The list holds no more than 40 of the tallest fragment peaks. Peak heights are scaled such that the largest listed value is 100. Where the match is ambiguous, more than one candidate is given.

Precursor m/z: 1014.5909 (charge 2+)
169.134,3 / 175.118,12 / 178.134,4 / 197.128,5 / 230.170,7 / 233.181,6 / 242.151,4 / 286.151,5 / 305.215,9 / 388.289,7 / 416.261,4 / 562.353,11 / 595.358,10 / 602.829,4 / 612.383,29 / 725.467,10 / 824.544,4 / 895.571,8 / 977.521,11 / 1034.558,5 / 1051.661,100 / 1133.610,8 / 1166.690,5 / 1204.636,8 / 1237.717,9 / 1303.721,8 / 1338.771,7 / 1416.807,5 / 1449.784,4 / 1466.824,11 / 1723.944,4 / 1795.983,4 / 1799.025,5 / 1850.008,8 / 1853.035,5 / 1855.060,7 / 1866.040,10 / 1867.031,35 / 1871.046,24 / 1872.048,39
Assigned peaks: y1 = 175.118, y3 = 416.261, y5 = 612.383, y6 = 725.467, y7 = 824.544, y8 = 895.571, y10 = 1051.661, y11 = 1166.690, y12 = 1237.717, y13 = 1338.771, y14 = 1466.824, b2 = 562.353, b6 = 977.521, b8 = 1133.610, b9 = 1204.636, b9++ = 602.829, b10 = 1303.721, b11 = 1416.807, y2-NH3 = 286.151, y5-NH3 = 595.358, PV-CO internal = 169.134, PV internal = 197.128, LQ internal = 242.151, tag ion = 305.215
Suggested sequence: K[+304.2071]EQTADGVAVIPVLQR, 60%; [+304.2071]-KEQTADGVAVIPVLQR, 40%
Protein match: ADP-sugar pyrophosphatase (NUDT5, Q9UKK9)

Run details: Organism: Homo sapiens. Recorded for this sample: strain: HAP1; material: cells; genotype: MTHFD1 K56R; extract: BFP pulldown. Proteins were proteolysed with trypsin. The instrument in this experiment was Orbitrap Fusion Lumos; ions were fragmented by HCD.